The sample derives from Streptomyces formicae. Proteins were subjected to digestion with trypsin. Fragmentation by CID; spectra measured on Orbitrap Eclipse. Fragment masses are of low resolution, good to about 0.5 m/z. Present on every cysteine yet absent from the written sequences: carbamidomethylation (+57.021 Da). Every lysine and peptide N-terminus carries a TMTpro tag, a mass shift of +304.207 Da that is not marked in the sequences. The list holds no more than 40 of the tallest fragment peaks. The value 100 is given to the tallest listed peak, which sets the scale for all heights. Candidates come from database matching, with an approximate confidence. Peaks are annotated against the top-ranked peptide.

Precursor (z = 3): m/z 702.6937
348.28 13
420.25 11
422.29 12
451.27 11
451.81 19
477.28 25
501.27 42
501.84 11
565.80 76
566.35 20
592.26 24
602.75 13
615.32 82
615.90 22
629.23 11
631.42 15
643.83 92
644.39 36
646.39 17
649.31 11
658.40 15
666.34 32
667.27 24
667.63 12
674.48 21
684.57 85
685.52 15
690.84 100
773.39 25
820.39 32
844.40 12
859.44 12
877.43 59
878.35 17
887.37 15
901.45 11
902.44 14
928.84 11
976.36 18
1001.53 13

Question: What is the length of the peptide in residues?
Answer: Number of residues: 18.

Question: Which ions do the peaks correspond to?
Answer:
420.25: y4
477.28: y5
501.27: b7^2
565.80: b8^2
592.26: y6
602.75: y12^2
615.32: b9^2
643.83: b10^2
646.39: a4
667.63: y13^2
674.48: b4
773.39: b5
820.39: y8
844.40: b14^2
859.44: y9-H2O
877.43: y9
878.35: y9 M+1
887.37: b15^2
902.44: b6
976.36: y10
1001.53: b7

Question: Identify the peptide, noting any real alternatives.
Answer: GNPTVEVEVGLDDGSTGR, probability 99%

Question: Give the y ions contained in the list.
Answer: y4, y5, y6, y8, y9, y10, y12 and y13.

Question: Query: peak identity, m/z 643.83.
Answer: The peak at m/z 643.83 comes from b10^2, that is, the first 10 residues (GNPTVEVEVG), charge 2+.

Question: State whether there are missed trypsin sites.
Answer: None.